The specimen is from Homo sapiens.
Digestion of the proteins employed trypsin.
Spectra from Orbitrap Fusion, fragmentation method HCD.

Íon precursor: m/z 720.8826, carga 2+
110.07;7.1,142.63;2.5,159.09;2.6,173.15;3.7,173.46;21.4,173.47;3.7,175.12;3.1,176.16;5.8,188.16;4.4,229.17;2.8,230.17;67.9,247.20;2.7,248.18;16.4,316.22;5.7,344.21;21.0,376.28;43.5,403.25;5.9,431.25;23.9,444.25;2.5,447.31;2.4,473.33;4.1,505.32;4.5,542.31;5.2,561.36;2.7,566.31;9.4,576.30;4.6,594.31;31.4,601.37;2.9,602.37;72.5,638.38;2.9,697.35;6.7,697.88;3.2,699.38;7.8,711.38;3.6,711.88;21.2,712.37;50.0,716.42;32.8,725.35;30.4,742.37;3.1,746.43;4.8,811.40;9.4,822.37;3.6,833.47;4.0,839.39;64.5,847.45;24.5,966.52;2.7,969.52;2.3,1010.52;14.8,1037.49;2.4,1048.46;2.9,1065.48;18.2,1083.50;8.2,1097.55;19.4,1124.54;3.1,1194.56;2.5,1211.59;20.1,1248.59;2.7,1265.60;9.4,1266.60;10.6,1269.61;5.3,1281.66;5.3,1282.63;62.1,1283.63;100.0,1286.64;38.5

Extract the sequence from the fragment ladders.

With m/z 720.8826 and charge 2+, the precursor has a neutral mass of 1439.751 Da.

We read the y series from the C-terminus, starting from water plus a proton (19.018):
y1 376.28: +357.26 = K(+229.16)
y2 505.32: +129.04 = E
y3 602.37: +97.05 = P
y4 716.42: +114.05 = N
y5 847.45: +131.03 = M
y6 1010.52: +163.07 = Y
y7 1097.55: +87.03 = S
What is left from the last y ion to MH+: 343.21 = N with the terminal +229.16

With a proton (1.007) as the starting point, the b ladder from the N-terminus reads:
b1 344.21: +343.20 = N with the terminal +229.16
b2 431.25: +87.04 = S
b3 594.31: +163.06 = Y
b4 725.35: +131.04 = M
b5 839.39: +114.04 = N
b7 1065.48: +226.09 = a gap (could be E + P, in either order)
Interval from the last b ion to the full peptide (MH+ less H2O): 357.27 = K(+229.16)

The match is the peptide [TMT6plex]-NSYMNPEK[TMT6plex]. Its calculated mass is 1439.748 Da.

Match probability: 0.99
Explained peaks:
230.17,whole tag
316.22,a1
344.21,b1
376.28,y1
403.25,a2
431.25,b2
505.32,y2
566.31,a3
576.30,b3-H2O
594.31,b3
602.37,y3
697.35,a4
699.38,y4-NH3
711.88,p-H2O^2+
712.37,p-NH3^2+
716.42,y4
725.35,b4
811.40,a5
822.37,b5-NH3
839.39,b5
847.45,y5
1010.52,y6
1037.49,a7
1048.46,b7-NH3
1065.48,b7
1097.55,y7